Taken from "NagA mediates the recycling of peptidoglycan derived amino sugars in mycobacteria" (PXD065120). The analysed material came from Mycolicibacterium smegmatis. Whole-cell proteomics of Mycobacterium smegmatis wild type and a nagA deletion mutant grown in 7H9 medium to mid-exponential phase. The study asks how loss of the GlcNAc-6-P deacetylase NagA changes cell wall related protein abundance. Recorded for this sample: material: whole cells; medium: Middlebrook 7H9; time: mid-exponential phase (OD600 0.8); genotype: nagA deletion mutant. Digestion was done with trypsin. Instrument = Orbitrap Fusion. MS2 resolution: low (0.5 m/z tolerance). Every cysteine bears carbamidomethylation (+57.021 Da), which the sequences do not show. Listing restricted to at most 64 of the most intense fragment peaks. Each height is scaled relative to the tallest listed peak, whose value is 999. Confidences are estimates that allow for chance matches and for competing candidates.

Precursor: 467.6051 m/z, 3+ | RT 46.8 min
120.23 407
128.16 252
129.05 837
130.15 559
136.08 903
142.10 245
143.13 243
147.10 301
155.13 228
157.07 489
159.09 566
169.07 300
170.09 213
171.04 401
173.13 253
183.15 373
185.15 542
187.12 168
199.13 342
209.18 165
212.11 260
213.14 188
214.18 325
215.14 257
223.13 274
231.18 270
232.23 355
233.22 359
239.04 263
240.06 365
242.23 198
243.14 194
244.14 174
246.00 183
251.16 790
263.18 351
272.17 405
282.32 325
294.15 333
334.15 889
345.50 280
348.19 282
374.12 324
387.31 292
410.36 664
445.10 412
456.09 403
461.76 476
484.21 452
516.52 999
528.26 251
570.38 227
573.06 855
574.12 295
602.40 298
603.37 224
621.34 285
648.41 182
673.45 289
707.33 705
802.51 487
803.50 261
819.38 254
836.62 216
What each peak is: 136.08 [Imm-Y]; 157.07 [y1-H2O]; 239.04 [b2-H2O]; 272.17 [y2]; 410.36 [y6++]; 461.76 [precursor-H2O+++]; 516.52 [y8++]; 573.06 [y9++]; 819.38 [y6]
Proposed peptide: QQLVIEVYRPR [confident, 99%]
Mods: none
Molecular formula: C63H105N19O17
Calculated monoisotopic mass: 1399.7936 Da
Bond coverage: 4 of 10
Protein's organism: Mycolicibacterium smegmatis
Neutral mass: 1399.793 Da